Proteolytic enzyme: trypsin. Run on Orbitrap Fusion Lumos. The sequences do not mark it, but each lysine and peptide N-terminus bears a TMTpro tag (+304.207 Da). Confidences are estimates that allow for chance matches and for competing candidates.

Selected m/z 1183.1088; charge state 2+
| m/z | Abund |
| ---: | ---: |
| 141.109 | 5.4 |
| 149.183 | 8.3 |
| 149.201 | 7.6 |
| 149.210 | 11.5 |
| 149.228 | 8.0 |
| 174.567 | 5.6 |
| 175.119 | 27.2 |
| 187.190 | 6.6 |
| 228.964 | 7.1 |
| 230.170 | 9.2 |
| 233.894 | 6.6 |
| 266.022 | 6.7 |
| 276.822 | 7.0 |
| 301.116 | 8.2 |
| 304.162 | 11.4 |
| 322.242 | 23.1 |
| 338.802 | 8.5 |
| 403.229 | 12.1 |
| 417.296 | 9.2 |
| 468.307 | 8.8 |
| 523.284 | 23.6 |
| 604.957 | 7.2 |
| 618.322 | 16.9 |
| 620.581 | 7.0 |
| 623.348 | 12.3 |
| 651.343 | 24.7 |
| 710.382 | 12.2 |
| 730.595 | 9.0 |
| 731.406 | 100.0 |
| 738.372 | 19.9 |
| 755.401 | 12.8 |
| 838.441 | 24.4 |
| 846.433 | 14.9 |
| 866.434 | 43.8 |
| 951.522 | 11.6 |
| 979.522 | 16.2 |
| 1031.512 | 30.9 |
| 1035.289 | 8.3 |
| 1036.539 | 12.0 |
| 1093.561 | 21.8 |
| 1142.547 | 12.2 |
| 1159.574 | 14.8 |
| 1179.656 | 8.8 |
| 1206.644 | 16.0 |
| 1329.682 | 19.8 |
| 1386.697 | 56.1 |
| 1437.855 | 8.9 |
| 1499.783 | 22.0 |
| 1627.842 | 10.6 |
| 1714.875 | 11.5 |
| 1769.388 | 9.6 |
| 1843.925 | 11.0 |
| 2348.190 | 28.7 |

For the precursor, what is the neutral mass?
A neutral mass of 2364.203 Da follows from (m/z − 1.00728) × 2.

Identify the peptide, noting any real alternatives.
W(diox)QSQLGGLQGQDLSQVER (confidence 90%)

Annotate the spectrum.
731.406 -> y6+ | 1386.697 -> y13+ | 866.434 -> b4+ | 1031.512 -> y9+ | 175.119 -> y1+ | 651.343 -> b2+ | 838.441 -> a4+ | 523.284 -> b1+ | 1499.783 -> y14+ | 1093.561 -> b7+ | 738.372 -> b3+ | 1329.682 -> y12+ | 618.322 -> y5+ | 979.522 -> b5+ | 1206.644 -> b8+ | 846.433 -> y7+ | 1159.574 -> y10+ | 623.348 -> a2+ | 710.382 -> a3+ | 1142.547 -> y10-NH3+ | 403.229 -> y3+ | 1036.539 -> b6+ | 951.522 -> a5+ | 1714.875 -> y16+ | 304.162 -> y2+ | 1627.842 -> y15+ | 301.116 -> internal GQD